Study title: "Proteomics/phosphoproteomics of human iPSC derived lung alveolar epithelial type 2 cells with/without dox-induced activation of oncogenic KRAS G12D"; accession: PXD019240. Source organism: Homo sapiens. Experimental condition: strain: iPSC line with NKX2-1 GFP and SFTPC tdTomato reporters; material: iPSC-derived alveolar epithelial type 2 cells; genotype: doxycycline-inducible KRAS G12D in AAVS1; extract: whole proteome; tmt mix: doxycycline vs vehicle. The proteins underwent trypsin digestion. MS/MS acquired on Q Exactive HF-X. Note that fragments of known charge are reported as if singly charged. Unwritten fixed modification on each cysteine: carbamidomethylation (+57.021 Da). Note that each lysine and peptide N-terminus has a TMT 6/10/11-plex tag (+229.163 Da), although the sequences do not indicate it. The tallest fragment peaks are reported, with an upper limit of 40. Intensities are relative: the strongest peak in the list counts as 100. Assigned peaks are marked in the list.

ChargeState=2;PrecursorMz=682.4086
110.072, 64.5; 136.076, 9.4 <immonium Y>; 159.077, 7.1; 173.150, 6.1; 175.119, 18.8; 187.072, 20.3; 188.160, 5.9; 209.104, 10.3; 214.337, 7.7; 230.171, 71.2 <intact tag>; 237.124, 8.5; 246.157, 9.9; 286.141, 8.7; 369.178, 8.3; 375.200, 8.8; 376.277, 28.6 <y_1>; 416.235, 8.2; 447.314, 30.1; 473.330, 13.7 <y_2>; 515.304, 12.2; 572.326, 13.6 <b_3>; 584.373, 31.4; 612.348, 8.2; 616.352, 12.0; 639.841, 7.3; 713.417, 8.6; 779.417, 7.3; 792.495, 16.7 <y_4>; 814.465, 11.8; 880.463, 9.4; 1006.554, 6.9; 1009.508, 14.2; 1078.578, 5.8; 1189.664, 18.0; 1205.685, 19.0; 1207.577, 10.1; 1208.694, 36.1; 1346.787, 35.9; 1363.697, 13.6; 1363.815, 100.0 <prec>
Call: LNDRYPK
Estimated probability: 90%
Modified residues: only the fixed ones | Chemical formula: C56[13C]8H104N14[15N]2O16 | Monoisotopic mass: 1362.8025 Da | Share of listed intensity explained: 34% | Cleavages seen: 3 of 6 | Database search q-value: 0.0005 | Stretches of unproven order: L1-D3, R4-Y5